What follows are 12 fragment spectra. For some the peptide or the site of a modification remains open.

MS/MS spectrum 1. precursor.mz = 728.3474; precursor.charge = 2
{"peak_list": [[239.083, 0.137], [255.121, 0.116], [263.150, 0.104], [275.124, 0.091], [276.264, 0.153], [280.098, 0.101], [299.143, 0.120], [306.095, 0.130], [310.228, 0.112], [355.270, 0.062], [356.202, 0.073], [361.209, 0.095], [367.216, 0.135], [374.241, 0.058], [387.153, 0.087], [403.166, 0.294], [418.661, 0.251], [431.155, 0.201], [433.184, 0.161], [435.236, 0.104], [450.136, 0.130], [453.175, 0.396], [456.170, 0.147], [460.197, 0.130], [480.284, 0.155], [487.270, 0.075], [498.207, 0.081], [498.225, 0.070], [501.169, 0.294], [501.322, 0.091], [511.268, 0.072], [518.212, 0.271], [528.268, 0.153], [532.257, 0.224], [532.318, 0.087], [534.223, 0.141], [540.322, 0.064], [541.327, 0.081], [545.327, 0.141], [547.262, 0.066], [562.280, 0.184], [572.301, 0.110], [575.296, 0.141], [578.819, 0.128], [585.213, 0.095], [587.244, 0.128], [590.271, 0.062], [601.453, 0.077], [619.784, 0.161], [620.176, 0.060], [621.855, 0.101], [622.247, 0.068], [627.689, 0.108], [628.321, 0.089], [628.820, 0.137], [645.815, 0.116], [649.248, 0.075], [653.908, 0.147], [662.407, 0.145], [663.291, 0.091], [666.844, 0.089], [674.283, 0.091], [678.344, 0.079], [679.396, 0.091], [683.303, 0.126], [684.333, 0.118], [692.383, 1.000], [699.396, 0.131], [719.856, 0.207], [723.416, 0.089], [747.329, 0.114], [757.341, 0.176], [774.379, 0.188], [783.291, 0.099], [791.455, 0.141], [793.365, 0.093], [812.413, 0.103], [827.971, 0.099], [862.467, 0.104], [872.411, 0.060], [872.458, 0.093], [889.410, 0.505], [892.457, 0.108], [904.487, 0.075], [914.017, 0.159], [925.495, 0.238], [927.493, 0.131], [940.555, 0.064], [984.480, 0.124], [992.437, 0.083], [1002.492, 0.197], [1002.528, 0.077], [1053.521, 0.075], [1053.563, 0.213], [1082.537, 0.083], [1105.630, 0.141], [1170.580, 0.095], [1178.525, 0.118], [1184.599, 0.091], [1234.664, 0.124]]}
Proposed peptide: WSEDFVGNNFIK
Confidence: high
Not ruled out: none in contention
Formula: C68H94N16O20; Monoisotopic mass: 1454.6830 Da
Labelled peaks: y6 692.383, b3 403.166, y7 791.455, y9 1053.521

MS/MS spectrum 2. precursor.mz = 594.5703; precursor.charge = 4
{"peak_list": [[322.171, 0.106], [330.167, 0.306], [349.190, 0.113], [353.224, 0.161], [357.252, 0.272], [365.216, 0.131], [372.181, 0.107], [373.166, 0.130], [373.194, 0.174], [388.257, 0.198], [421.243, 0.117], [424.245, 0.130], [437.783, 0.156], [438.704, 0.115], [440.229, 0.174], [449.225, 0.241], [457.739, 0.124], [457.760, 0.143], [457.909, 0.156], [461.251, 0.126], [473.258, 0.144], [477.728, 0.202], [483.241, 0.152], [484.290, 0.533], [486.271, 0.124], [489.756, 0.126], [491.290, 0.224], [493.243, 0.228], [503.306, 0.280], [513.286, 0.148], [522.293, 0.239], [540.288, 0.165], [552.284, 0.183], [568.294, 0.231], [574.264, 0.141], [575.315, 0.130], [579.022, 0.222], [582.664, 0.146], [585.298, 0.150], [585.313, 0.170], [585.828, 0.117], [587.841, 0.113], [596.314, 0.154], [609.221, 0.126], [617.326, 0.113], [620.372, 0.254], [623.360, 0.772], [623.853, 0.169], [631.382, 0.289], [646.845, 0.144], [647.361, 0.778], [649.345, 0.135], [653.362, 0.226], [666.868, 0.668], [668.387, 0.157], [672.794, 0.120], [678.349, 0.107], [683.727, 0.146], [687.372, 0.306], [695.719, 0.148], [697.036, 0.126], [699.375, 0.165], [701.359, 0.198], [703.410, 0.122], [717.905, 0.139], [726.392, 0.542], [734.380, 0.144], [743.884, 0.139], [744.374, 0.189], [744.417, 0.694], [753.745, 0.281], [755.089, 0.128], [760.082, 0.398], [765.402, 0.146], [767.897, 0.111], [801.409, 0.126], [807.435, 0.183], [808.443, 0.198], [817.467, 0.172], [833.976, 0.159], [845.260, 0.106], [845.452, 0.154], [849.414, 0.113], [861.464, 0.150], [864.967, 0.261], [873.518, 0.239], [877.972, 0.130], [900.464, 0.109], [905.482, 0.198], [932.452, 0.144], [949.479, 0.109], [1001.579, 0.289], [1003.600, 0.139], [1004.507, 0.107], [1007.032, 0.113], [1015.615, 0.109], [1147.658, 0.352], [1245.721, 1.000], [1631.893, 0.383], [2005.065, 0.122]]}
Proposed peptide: VVERYPPTTSPFQIEKDIQK
Confidence: very high
Not ruled out: none in contention
Formula: C108H171N27O33; Monoisotopic mass: 2374.2533 Da
Labelled peaks: y10 1245.721, b5 647.361, y10^2 623.360, b6 744.417, y11^2 666.868, y18^3 726.392, b4 484.290, y14 1631.893, y5 631.382, y8 1001.579, y15^2 864.967, b9^2 522.293, y7 873.518, y3 388.257, b14^2 808.443, y14-18^2 807.435, internal PFQ 373.194, b9-18^2 513.286, y4-17 486.271, b7^2 421.243

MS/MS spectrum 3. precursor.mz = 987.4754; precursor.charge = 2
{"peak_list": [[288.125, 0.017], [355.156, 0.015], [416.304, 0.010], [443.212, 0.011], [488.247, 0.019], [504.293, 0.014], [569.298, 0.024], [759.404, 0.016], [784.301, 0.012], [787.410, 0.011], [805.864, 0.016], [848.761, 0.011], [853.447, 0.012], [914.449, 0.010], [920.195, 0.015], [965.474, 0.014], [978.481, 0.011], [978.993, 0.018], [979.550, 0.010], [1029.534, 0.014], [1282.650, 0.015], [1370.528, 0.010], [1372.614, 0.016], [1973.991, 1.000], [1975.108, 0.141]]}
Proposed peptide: TVAESVGDWYFDRTTVK
Confidence: low
Not ruled out: none in contention
Labelled peaks: b6-18 569.298, b14-17^2 805.864, y8 1029.534, parent-18^2 978.481

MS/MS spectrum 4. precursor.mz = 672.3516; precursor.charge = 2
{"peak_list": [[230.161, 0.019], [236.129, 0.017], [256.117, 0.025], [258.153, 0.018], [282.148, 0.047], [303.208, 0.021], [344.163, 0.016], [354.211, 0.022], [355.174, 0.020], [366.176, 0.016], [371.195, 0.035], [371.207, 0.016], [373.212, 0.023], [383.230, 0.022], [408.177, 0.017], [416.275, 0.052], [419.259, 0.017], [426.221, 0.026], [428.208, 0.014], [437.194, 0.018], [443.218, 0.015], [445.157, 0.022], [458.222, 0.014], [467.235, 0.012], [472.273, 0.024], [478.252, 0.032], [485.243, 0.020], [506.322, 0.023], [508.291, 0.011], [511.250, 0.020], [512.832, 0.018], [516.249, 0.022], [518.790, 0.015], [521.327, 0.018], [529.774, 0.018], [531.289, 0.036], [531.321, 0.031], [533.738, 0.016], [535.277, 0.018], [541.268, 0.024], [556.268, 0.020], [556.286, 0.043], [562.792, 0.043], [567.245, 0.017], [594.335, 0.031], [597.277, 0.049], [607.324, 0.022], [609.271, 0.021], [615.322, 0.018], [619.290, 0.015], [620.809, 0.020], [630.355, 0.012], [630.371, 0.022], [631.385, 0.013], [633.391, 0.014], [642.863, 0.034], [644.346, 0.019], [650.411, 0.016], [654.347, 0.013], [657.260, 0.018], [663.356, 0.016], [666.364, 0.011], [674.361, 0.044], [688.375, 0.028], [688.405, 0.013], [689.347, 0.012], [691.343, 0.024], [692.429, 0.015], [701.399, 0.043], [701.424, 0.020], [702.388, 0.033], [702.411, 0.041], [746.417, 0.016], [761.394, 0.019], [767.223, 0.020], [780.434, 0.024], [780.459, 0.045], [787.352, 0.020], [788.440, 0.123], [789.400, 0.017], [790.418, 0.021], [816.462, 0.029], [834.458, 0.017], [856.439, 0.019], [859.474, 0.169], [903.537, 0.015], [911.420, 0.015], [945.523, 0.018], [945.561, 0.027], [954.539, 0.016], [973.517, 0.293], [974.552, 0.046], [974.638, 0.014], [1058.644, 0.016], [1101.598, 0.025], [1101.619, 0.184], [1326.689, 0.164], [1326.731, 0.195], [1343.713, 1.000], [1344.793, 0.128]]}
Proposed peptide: (ac)-AEKNASAVDGAIR
Confidence: very high
Not ruled out: none in contention
Formula: C55H94N18O21; Monoisotopic mass: 1342.6841 Da; Protein match: ABC transporter I family member 21 (ABCI21, Q9XF19)
Labelled peaks: y10 973.517, y9 859.474, y8 788.440, y7 701.399, y5 531.289, b3 371.195, y10-18^2 478.252, y11 1101.598, y12-17^2 607.324, b4 485.243, b5 556.268, parent-18^2 663.356, b9-17 911.420, y6 630.355, b4-18 467.235

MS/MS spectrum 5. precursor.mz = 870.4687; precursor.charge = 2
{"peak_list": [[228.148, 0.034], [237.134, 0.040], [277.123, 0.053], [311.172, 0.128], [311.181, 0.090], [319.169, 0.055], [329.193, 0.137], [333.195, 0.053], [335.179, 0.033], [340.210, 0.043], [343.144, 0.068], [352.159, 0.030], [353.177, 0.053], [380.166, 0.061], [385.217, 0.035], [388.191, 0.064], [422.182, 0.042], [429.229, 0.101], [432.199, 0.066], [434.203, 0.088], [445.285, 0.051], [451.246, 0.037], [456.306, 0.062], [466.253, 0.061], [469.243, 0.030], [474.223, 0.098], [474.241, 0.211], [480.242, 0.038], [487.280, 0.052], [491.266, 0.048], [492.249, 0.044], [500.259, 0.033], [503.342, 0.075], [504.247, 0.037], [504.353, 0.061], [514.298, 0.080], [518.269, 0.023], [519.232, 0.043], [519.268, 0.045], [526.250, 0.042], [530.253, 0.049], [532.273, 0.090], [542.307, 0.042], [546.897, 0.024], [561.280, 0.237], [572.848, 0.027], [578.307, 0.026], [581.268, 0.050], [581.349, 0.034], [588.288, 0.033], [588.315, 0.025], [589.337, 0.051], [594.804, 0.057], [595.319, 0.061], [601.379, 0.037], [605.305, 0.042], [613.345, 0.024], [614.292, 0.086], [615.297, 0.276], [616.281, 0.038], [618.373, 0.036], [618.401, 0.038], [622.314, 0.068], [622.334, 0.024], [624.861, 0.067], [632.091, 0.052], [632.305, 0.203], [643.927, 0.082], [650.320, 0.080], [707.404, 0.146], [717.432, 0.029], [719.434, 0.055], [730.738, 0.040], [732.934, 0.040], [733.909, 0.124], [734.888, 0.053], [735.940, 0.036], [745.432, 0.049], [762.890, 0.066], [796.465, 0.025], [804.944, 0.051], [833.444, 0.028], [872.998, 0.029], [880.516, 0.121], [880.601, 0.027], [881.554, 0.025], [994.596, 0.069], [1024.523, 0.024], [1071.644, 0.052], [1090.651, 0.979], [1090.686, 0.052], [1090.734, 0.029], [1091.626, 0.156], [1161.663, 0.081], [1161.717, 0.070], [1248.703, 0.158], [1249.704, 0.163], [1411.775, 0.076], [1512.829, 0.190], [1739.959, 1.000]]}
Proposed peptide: NLTYSAPLYVDVTKR
Confidence: high
Not ruled out: none in contention
Formula: C79H126N20O24; Monoisotopic mass: 1738.9254 Da
Labelled peaks: parent 1739.959, y9 1090.651, b5-18 561.280, b4-18 474.241, b6-18 632.305, y13 1512.829, y11 isotope 1249.704, y11 1248.703, b3-18 311.172, y10 1161.663, b6 650.320, y12 1411.775, y4 503.342, y11^2 624.861, y14-17^2 804.944, b4 492.249, y5 618.373, y10^2 581.349, y6 717.432

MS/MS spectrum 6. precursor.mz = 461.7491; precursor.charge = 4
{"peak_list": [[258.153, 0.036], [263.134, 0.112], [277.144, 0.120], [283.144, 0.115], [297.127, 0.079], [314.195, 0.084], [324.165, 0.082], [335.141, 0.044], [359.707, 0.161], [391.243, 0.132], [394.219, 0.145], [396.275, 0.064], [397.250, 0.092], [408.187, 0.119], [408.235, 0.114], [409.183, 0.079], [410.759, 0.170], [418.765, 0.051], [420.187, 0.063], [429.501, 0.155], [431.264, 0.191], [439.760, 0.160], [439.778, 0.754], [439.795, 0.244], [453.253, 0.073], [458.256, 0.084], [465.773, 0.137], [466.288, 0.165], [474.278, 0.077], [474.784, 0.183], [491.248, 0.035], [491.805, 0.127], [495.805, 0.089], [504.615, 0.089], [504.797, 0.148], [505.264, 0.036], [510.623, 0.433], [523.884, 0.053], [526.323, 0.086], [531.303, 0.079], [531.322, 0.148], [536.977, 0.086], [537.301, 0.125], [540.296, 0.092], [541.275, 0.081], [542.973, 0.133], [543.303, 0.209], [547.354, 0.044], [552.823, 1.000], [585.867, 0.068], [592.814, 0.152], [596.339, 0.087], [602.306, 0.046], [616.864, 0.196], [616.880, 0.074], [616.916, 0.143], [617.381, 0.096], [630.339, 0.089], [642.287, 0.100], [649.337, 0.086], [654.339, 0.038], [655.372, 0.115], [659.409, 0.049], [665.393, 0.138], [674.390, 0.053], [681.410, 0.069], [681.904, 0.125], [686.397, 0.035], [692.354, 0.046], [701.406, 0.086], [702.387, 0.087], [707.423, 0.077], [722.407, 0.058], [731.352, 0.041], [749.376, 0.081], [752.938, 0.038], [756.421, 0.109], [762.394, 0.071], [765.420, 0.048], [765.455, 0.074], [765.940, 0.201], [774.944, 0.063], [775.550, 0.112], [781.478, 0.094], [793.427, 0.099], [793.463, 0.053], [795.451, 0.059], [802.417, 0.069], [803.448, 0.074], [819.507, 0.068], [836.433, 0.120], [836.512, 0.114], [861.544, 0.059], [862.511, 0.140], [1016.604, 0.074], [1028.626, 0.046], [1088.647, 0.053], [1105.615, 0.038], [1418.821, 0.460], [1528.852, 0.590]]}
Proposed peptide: EAPQGEKPEPVRTHLR
Confidence: high
Not ruled out: none in contention
Formula: C79H130N26O25; Monoisotopic mass: 1842.9700 Da
Labelled peaks: y9^2 552.823, y13-18 1528.852, y10^2 616.864, y6^2 391.243, b4-18 408.187, y3-17 408.235, y6 781.478, y13-17^2 765.420

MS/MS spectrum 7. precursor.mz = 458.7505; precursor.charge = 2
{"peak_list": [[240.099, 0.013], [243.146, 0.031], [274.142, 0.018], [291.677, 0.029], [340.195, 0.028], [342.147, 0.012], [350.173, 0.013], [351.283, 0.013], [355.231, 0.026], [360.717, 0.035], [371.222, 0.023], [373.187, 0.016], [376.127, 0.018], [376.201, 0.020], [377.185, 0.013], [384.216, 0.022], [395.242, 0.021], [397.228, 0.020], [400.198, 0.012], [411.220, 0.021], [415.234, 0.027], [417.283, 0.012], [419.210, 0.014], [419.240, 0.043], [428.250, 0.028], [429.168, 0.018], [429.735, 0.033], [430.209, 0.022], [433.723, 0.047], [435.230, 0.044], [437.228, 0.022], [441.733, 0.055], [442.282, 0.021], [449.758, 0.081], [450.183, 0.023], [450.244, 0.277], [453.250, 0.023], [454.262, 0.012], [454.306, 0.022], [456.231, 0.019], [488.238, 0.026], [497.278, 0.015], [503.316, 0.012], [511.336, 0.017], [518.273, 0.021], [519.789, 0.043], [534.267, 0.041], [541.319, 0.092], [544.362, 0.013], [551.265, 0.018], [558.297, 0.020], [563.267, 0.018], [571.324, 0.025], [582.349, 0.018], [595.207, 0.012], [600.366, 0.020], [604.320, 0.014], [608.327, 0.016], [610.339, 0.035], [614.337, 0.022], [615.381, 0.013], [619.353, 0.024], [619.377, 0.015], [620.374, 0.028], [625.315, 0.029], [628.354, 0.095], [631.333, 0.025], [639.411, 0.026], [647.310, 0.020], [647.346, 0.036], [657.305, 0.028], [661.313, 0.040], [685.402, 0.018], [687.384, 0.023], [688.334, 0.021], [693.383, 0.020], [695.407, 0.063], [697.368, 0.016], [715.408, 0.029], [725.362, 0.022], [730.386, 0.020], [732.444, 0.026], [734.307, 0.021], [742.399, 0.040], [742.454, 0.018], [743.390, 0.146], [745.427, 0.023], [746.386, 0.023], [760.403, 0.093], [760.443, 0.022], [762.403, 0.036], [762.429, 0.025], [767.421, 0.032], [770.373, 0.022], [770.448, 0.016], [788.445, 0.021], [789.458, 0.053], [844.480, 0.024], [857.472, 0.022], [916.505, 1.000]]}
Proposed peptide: RLEAASNR
Confidence: very high
Not ruled out: none in contention
Formula: C36H65N15O13; Monoisotopic mass: 915.4886 Da
Labelled peaks: parent 916.505, parent-17^2 450.244, y7-17 743.390, b6 628.354, y7 760.403, b5 541.319, parent-18^2 449.758, b7 742.399, b6-18 610.339, b4-17 453.250, y4-17 430.209, b7-17 725.362, y5 518.273, y3 376.201, y6 647.310

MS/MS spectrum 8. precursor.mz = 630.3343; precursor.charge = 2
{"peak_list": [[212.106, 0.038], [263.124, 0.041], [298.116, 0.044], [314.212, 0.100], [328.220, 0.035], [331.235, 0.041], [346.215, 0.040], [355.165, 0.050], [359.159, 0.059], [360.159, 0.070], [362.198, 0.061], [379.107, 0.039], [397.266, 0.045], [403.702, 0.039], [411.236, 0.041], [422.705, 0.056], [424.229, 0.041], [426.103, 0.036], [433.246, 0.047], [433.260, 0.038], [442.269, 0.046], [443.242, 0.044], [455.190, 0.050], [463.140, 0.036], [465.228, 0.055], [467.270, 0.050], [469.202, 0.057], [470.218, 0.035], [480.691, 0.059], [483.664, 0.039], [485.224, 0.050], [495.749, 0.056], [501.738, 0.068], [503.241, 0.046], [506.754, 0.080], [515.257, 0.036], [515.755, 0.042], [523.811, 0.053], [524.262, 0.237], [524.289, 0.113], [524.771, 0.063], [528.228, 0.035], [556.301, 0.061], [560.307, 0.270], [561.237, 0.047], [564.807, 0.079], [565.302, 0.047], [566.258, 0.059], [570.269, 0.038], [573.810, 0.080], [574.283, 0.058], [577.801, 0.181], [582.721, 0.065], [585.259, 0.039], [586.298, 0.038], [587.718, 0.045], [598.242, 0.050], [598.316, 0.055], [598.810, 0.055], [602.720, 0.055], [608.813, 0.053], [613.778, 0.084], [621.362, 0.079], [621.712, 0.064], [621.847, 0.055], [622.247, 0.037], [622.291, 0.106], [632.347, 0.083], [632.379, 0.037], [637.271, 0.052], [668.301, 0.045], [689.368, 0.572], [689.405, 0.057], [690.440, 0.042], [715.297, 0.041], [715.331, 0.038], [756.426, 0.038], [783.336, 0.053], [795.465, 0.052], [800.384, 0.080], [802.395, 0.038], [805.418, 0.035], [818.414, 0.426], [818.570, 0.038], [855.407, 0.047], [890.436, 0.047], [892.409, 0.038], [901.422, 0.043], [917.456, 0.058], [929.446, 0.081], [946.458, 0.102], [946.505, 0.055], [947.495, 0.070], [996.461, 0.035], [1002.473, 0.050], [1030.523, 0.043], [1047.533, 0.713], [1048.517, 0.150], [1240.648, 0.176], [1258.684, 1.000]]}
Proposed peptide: LVTQEGAQSQAK
Confidence: very high
Not ruled out: none in contention
Formula: C52H90N16O20; Monoisotopic mass: 1258.6517 Da
Labelled peaks: y10 1047.533, y7 689.368, y8 818.414, y10^2 524.262, b3 314.212, y6 632.347, y9-17 929.446, internal TQE 359.159, y9-17^2 465.228, y4 433.246, b4 442.269, y10-17^2 515.755, y3 346.215, y10-18^2 515.257

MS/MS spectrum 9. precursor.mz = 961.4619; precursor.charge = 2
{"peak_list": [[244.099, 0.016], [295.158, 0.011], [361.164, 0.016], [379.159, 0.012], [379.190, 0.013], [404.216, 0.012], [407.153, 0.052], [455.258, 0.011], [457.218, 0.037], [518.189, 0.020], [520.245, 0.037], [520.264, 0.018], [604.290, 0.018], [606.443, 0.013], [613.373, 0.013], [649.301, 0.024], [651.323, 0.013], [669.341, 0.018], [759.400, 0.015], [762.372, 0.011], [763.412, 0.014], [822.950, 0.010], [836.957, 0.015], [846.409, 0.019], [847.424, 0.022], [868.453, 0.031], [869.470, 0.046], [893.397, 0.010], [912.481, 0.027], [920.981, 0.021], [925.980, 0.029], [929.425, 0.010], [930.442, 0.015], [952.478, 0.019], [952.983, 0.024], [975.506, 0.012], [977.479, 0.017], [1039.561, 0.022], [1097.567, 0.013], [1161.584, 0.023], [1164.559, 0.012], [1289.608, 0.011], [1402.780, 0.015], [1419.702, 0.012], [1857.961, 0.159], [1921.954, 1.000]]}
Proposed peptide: ADGYILEGKELEFYM(ox)K
Confidence: high
Not ruled out: none in contention
Formula: C88H132N18O28S; Monoisotopic mass: 1920.9179 Da
Labelled peaks: b4 407.153, y3 457.218, b5 520.245, y14^2 868.453, parent-18^2 isotope 952.983, y6 846.409, parent-18^2 952.478, y4 604.290, b3 244.099, b9-17 930.442, b12-17^2 651.323, b7 762.372, y10 1289.608

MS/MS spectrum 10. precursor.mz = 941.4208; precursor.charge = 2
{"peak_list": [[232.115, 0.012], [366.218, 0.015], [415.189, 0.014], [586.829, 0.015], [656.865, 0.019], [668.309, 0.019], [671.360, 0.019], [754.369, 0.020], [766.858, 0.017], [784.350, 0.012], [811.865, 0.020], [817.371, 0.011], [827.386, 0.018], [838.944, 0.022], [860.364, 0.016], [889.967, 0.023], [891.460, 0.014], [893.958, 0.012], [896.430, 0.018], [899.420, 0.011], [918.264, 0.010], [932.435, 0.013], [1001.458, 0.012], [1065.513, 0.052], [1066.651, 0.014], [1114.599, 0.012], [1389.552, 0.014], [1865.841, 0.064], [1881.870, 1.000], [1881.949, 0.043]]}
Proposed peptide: C(cam)VAAKGDDAPEC(cam)DKFAK
Confidence: low
Not ruled out: none in contention
Labelled peaks: y9 1065.513, y15^2 811.865, b13 1389.552, parent-18^2 932.435, a2 232.115

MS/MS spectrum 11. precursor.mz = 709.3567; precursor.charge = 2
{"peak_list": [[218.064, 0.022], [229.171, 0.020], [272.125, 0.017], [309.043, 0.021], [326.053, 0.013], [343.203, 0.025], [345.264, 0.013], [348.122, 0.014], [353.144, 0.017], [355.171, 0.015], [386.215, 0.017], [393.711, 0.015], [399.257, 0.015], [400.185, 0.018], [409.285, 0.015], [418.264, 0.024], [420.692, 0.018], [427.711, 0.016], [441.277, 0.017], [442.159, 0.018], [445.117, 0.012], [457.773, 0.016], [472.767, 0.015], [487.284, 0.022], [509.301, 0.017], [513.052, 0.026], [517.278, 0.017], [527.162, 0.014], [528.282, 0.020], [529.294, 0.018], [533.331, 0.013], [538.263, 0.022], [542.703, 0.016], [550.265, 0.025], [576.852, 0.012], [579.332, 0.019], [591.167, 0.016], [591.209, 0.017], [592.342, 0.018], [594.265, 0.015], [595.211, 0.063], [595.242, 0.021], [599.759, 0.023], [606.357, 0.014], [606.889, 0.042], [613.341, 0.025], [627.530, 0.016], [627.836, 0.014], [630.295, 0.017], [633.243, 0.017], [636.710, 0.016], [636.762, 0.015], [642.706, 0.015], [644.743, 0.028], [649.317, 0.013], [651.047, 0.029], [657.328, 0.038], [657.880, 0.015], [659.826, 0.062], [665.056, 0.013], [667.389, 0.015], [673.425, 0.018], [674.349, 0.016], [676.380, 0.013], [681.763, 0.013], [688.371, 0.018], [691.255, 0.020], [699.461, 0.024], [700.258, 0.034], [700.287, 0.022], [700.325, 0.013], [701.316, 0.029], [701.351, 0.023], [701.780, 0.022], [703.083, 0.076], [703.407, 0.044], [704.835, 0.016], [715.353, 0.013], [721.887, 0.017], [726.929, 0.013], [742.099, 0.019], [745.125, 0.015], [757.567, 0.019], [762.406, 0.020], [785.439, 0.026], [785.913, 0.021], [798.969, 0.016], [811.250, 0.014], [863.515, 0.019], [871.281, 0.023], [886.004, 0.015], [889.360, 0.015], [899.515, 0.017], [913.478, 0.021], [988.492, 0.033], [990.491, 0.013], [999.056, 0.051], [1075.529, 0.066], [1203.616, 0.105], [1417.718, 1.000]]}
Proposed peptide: VDKSGGGGSGVGDVAR
Confidence: high
Not ruled out: none in contention
Formula: C56H96N20O23; Monoisotopic mass: 1416.6957 Da
Labelled peaks: parent 1417.718, y14 1203.616, y13 1075.529, y15^2 659.826, y12 988.492, b3 343.203, y13^2 538.263, y5 517.278

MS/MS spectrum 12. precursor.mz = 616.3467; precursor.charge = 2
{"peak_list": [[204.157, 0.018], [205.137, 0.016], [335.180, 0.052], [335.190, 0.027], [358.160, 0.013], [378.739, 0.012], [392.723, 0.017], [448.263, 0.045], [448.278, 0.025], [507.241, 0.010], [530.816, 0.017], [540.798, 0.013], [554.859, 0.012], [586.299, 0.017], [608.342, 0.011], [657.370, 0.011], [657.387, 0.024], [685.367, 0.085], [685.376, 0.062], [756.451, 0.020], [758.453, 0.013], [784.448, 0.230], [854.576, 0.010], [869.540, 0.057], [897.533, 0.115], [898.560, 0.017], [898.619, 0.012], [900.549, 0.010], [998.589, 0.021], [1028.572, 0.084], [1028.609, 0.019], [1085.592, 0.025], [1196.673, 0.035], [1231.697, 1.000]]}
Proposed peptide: GLRGDSVVLMGK
Confidence: very high
Not ruled out: none in contention
Formula: C52H94N16O16S; Monoisotopic mass: 1230.6754 Da
Labelled peaks: parent 1231.697, b8 784.448, b9 897.533, b7 685.367, b10 1028.572, y3 335.180, y4 448.263, b11 1085.592, b8^2 392.723, b6 586.299

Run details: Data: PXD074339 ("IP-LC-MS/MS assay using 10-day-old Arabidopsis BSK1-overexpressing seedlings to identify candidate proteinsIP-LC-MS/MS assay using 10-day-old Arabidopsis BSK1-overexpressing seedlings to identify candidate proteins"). Sample species: Arabidopsis thaliana. Sample details: material: seedlings; time: 10 days; extract: anti-GFP immunoprecipitation. Proteolysis: trypsin. Note that the data were acquired on timsTOF Pro with CID fragmentation.